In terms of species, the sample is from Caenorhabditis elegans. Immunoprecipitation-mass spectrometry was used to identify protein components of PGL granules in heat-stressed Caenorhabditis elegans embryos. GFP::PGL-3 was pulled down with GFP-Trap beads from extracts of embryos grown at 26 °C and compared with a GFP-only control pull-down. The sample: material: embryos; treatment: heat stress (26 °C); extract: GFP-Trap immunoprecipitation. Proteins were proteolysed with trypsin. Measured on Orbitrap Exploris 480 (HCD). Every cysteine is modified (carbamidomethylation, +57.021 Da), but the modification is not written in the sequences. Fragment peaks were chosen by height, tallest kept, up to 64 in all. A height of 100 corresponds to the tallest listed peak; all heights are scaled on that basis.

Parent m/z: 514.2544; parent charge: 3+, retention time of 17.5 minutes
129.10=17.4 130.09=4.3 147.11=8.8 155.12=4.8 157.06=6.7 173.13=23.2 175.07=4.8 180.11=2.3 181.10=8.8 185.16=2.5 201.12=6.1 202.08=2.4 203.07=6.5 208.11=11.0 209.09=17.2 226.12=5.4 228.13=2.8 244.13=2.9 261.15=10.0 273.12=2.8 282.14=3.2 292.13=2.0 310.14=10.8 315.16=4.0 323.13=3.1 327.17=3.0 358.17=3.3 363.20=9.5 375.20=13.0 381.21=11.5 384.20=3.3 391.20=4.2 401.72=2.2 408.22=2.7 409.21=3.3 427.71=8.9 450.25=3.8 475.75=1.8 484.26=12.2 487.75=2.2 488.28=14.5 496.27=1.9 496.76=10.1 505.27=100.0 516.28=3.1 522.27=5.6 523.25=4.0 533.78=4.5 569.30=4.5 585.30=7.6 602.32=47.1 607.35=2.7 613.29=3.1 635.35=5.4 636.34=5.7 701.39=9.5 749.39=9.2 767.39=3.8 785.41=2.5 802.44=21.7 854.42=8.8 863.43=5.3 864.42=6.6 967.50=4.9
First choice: SDSNAVLSGGHNAVGR [90%]
Modified residues: none
Formula: C61H101N23O24
Error: +1.5 ppm
Bond coverage: 8 of 15
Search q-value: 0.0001
Fragment matches: 484.26 y10^2, 427.71 y9^2, 854.42 y9, 203.07 b2, 967.50 y10, 175.07 a2, 533.78 y11^2, 569.30 y12^2, 767.39 y8, 384.20 y8^2, 516.28 y5, 327.17 y6^2, 475.75 y10-NH3^2